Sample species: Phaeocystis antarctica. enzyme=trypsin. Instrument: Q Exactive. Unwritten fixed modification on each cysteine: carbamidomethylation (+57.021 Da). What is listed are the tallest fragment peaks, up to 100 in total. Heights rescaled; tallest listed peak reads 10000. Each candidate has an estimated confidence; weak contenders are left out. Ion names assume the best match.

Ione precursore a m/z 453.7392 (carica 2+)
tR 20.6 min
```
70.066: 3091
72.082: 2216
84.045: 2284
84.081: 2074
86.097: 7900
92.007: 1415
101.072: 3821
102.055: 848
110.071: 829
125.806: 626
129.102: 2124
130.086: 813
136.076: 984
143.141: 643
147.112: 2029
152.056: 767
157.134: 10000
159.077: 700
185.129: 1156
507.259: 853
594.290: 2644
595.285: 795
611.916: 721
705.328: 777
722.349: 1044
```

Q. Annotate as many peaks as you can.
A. y1+ +K = 147.112, y4+ +SCI = 507.259, y5+ +S = 594.290, y6+ +Q = 722.349, b2+ +AL = 185.129, y1-H2O+ = 129.102, y1-NH3+ = 130.086, y6-NH3+ = 705.328, a2+ = 157.134, immonium Q-NH3 = 84.045, immonium K-NH3 = 84.081, immonium L/I = 86.097, immonium Q = 101.072

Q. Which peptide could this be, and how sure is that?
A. ALQSSCIK
Confidence: near certain, 99%

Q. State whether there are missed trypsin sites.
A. The peptide contains none.